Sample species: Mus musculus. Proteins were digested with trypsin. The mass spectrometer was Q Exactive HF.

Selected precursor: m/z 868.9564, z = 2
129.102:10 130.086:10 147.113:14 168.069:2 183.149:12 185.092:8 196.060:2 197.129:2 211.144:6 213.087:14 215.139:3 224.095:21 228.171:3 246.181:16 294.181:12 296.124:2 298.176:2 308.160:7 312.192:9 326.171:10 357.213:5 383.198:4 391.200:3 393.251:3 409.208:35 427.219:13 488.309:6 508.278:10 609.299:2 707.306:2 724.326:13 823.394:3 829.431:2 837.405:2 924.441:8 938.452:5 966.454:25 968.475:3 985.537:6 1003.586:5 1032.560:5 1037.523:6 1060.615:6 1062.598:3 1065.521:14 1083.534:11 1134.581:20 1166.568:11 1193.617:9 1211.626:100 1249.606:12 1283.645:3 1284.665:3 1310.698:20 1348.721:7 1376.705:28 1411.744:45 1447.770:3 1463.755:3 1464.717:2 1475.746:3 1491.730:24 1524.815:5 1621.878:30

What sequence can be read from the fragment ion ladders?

The precursor at m/z 868.9564 with charge 2+ has a neutral mass of 1735.898 Da.

The y series is read from the C-terminus and starts from water plus a proton (19.018):
y1 147.113: +128.095 = K
y2 246.181: +99.068 = V
y4 488.309: +242.128 = perhaps E + L/I, or K + N (order unknown)
y ion 829.431: +341.122 = an unread stretch
y ion 985.537: +156.106 = R
y ion 1211.626: +226.089 = perhaps E + P (order unknown)
y ion 1310.698: +99.072 = V
y ion 1411.744: +101.046 = T
y ion 1524.815: +113.071 = L/I
y ion 1621.878: +97.063 = P
Whole peptide (MH+) minus the last y ion: 115.03 = D

b series from the N-terminal end, starting value H+ (1.007):
b2 213.087: +212.080 = perhaps D + P (order unknown)
b3 326.171: +113.084 = L/I
b4 427.219: +101.048 = T
b ion 1134.581: +707.362 = an unread stretch
b ion 1249.606: +115.025 = D
b ion 1491.730: +242.124 = perhaps E + L/I, or K + N (order unknown)
Last b ion to whole peptide (MH+, less water): 227.16 = perhaps K + V (order unknown)

Across the two ladders, b 1134.581 to the complement of y 829.431: 226.10 = perhaps E + P (order unknown)

That gives DPLTV[gap 226.089]R[gap 226.10]D[gap 242.124]VK; these steps do not settle the rest. L = Leu or Ile.

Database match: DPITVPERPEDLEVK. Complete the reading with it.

PE weighs 226.095, for the gap of 226.089.
PE weighs 226.095, for the gap of 226.10.
LE weighs 242.127, for the gap of 242.124.
The whole peptide comes to 1735.899 Da, against 1735.898 measured.

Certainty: 0.99
Assigned peaks: y(10)+ 1211.63 | y(12)+ 1411.74 | b(4)-H2O+ 409.21 | y(14)+ 1621.88 | b(13)+ 1491.73 | y(11)+ 1310.70 | b(10)+ 1134.58 | y(2)+ 246.18 | y(1)+ 147.11 | b(2)+ 213.09 | internal PERPED 724.33 | b(4)+ 427.22 | internal PI-CO 183.15 | internal PIT-H2O 294.18 | b(11)+ 1249.61 | y(1)-H2O+ 129.10 | b(5)-H2O+ 508.28 | y(1)-NH3+ 130.09 | b(3)+ 326.17 | y(10)-H2O+ 1193.62 | internal PIT 312.19 | a(2)+ 185.09 | b(3)-H2O+ 308.16 | internal PI 211.14 | y(4)+ 488.31 | y(8)+ 985.54 | y(3)-H2O+ 357.21 | y(13)+ 1524.82 | y(2)-H2O+ 228.17 | internal IT 215.14 | y(7)+ 829.43 | internal PERPE 609.30 | internal VP 197.13 | a(3)+ 298.18